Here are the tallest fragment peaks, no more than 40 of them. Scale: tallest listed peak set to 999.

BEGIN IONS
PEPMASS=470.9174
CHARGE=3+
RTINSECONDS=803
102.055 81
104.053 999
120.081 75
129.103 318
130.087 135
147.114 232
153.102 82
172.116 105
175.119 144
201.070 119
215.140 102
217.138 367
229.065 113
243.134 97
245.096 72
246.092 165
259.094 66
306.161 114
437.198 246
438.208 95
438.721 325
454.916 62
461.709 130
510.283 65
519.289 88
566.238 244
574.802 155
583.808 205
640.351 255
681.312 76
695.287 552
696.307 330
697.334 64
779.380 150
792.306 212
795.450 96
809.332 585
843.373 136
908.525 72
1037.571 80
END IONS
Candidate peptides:
1. MLEEIDKNYKK [confident]
Formula: C62H103N15O20S
Error: +5.6 ppm
Matched intensity: 41%
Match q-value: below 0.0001
From protein: Energy-converting hydrogenase A subunit M (ehaM, Q6LX92)
Neutral mass: 1409.730 Da
Order not fixed by the main ion series: D6-K10
Assignments:
| m/z | ion |
|---|---|
| 147.114 | y_1 +K |
| 795.450 | y_6 |
| 908.525 | y_7 +I |
| 1037.571 | y_8 +E |
| 519.289 | y_8 2+ |
| 583.808 | y_9 2+ +E |
| 640.351 | y_10 2+ +L |
| 129.103 | y_1-H2O |
| 130.087 | y_1-NH3 |
| 510.283 | y_8-H2O 2+ |
| 574.802 | y_9-H2O 2+ |
| 217.138 | a_2 |
| 102.055 | imm E |
| 104.053 | imm M |

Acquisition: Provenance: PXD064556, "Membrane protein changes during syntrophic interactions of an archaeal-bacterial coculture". Organisms in this study: Nitratidesulfovibrio vulgaris str. Hildenborough and Methanococcus maripaludis S2. Conditions of this sample: material: whole cells; medium: CCMA medium, anaerobic, 37 °C; time: stationary phase. The protein sample was treated with trypsin for digestion. Spectra from Orbitrap Exploris 480, fragmentation method HCD.